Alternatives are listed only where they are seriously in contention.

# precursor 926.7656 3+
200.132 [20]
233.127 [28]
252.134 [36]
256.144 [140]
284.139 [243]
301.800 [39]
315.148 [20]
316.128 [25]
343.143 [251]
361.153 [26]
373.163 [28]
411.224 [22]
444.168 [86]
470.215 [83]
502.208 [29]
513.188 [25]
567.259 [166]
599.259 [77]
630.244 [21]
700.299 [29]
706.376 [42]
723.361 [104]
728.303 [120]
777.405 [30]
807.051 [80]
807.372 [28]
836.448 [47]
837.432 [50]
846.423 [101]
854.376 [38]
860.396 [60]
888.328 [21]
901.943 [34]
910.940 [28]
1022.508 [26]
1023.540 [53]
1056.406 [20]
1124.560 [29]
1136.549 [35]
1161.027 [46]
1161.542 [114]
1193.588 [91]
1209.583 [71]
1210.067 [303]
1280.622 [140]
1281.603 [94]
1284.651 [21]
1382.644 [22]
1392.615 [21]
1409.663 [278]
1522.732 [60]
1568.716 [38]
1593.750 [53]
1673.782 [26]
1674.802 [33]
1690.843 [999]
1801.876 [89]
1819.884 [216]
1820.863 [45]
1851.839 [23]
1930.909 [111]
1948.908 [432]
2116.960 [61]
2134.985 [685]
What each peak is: 470.215 (y(3)) | 567.259 (y(4)) | 284.139 (y(4)²⁺) | 723.361 (y(5)) | 836.448 (y(6)) | 1022.508 (y(7)) | 1136.549 (y(8)) | 1193.588 (y(9)) | 1280.622 (y(10)) | 1409.663 (y(11)) | 1522.732 (y(12)) | 1690.843 (y(14)) | 1819.884 (y(15)) | 1948.908 (y(16)) | 2134.985 (y(17)) | 1161.027 (y(18)²⁺) | 1209.583 (y(19)²⁺) | 361.153 (b(3)) | 1392.615 (y(11)-NH3) | 1673.782 (y(14)-NH3) | 1801.876 (y(15)-H2O) | 901.943 (y(15)-NH3²⁺) | 1930.909 (y(16)-H2O) | 2116.960 (y(17)-H2O) | 343.143 (b(3)-H2O) | 316.128 (internal-WE) | 373.163 (internal-WW) | 411.224 (internal-EPAI) | 444.168 (internal-C(cam)PW) | 502.208 (internal-WWE) | 599.259 (internal-PWWE) | 728.303 (internal-PWWEE)
Call: ISC(cam)PWWEEPAIESGNWLRPC(cam)YK
Chance of being right: 0.99
Other possibilities: none found
Molecular formula: C127H180N32O35S2
Theoretical neutral mass: 2777.2730 Da
Precursor error: +0.7 ppm
Share of listed intensity explained: 74%
Bonds covered: 16 of 21
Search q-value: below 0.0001
Precursor neutral mass: 2777.275 Da
Order not fixed by the main ion series: I1-C3, P9-A10, C20-K22

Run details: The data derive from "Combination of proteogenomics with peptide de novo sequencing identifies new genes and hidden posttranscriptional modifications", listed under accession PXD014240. The sample derives from Sordaria macrospora. Sample details: strain: R19027 (wild type); genotype: wild type; genome: PRJNA391581; material: mycelium; time: 7 days; medium: BMM liquid medium; method: trypsin digestion, pH 8. Proteins were digested with trypsin.